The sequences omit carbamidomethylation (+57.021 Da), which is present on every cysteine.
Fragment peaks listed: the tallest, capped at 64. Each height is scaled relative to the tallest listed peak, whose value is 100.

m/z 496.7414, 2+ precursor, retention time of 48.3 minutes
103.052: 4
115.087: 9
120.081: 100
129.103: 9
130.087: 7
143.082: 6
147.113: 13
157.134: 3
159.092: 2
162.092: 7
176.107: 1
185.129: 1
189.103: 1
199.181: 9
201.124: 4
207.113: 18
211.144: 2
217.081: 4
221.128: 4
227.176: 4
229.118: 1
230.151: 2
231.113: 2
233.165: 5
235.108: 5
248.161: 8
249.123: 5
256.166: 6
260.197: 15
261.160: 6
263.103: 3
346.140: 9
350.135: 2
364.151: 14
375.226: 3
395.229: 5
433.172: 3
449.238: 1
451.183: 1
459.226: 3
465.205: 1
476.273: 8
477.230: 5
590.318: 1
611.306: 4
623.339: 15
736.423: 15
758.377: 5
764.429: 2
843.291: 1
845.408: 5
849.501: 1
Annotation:
147.113  y1
248.161  y2
395.229  y3
611.306  y5
758.377  y6
845.408  y7
235.108  b2
129.103  y1-H2O
130.087  y1-NH3
230.151  y2-H2O
207.113  a2
217.081  internal DT
221.128  internal TF-CO
231.113  internal TF-H2O
249.123  internal TF
263.103  internal FD
346.140  internal FDT-H2O
350.135  internal SFD
364.151  internal FDT
451.183  internal SFDT
120.081  imm F
Leading candidate: FSFDTFTK (prob. 0.99)
Chemical formula: C48H65N9O14; Mass error: +3.2 ppm; Bond coverage: 6 of 7; Source protein: Uncharacterized protein (TPE_2137, S6A4P2); Observed mass: 991.468 Da
Probable second peptide in the scan: AAILFTDIK, charge 2, m/z 496.30; its peaks: b2 143.082, b3 256.166, y2 260.197, y3 375.226, y4 476.273, y5 623.339, y6 736.423

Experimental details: Experimental condition: organism: Treponema pedis; material: cell pellet. The protease here was trypsin. Mass spectrometer: Q Exactive.